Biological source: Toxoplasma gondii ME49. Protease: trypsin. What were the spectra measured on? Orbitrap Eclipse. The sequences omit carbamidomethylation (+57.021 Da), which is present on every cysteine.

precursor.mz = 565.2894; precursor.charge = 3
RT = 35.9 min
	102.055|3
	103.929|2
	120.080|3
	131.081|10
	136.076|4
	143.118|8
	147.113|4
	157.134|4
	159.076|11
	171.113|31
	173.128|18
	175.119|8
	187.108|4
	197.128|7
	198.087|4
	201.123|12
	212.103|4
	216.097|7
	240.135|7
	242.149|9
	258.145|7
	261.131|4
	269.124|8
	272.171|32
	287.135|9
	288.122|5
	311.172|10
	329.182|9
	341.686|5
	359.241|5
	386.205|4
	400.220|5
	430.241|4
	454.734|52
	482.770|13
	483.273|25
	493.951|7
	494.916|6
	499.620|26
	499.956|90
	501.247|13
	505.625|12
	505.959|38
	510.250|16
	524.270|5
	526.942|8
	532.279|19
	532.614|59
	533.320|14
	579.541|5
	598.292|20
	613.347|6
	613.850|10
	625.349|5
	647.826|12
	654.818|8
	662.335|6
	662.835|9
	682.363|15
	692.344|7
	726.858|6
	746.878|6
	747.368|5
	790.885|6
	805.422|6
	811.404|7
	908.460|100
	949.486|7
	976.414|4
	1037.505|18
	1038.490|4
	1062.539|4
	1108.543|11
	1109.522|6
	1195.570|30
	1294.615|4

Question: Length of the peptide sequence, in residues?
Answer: It contains 17 residues.

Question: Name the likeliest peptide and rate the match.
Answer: LGASAVSAEPEGHELAR [99%]

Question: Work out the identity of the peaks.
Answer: 908.460: y8, 454.734: y8²⁺, 171.113: b2, 1195.570: y11, 598.292: y11²⁺, 1037.505: y9, 510.250: y9-H2O²⁺, 682.363: y6, 647.826: y12²⁺, 1108.543: y10, 311.172: b4-H2O, 329.182: b4, 287.135: GASA internal, 242.149: b3, 143.118: a2, 175.119: y1, 811.404: y7, 240.135: SAV-H2O internal, 258.145: SAV internal, 216.097: GAS internal, 790.885: y16²⁺, 726.858: y14²⁺, 359.241: y3, 341.686: y6²⁺, 625.349: y5, 400.220: b5, 288.122: SAE internal, 198.087: GAS-H2O internal, 102.055: immonium E

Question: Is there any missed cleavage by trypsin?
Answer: Missed cleavages: none.

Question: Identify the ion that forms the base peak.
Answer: That's y8 at m/z 908.460, in other words the last 8 residues (PEGHELAR), charge 1+.

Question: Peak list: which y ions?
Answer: y1, y3, y5, y6, y7, y8, y9, y10, y11, y12, y14 and y16.